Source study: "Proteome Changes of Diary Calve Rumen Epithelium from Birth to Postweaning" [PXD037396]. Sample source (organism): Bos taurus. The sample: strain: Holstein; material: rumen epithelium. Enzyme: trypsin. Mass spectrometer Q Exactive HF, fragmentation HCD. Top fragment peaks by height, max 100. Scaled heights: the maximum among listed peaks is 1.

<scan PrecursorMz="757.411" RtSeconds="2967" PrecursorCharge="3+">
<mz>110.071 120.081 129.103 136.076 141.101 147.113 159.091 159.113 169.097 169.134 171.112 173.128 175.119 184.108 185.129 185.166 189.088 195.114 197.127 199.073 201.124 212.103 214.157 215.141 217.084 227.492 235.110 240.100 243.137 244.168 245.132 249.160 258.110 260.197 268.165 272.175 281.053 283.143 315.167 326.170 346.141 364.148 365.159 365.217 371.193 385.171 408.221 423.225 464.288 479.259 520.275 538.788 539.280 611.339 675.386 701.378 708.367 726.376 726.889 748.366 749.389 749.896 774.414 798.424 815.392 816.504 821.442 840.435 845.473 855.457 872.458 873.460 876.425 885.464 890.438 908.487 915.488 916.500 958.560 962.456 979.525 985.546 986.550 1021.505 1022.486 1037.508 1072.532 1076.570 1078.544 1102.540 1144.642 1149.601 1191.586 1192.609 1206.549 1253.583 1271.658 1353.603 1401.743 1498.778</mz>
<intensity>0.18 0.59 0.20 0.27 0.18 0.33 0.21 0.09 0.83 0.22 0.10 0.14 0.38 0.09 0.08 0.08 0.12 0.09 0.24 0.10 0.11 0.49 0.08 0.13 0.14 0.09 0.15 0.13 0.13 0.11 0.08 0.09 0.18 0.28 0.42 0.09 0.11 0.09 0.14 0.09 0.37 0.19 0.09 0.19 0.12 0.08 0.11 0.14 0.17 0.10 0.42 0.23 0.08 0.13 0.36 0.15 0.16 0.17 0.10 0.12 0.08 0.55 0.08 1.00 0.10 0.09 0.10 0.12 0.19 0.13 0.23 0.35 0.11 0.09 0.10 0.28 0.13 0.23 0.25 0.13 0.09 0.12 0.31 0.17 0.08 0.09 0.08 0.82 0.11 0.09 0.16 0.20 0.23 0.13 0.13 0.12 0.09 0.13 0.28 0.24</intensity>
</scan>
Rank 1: PAVPVPNPPPIDPASLEEFKR
Chance of being right: 99%
Lower-ranked matches: -
Mods: none; Share of listed intensity explained: 43%; Organism: Bos taurus; Neutral mass: 2269.211 Da; Stretches of unproven order: P1-A2, P10-I11, E17-K20
Peak assignments: 120.081 is imm(F), 141.101 is a2, 169.097 is b2, 175.119 is y1, 268.165 is b3, 326.170 is internal PID, 365.217 is b4, 408.221 is internal PVPN, 423.225 is internal PPID, 464.288 is b5, 520.275 is internal PPPID, 538.788 is y9 2+, 675.386 is b7, 701.378 is y12 2+, 708.367 is y5, 749.896 is y13 2+, 798.424 is y14 2+, 821.442 is y6, 855.457 is y15 2+, 908.487 is y7, 979.525 is y8, 1076.570 is y9, 1191.586 is y10, 1401.743 is y12, 1498.778 is y13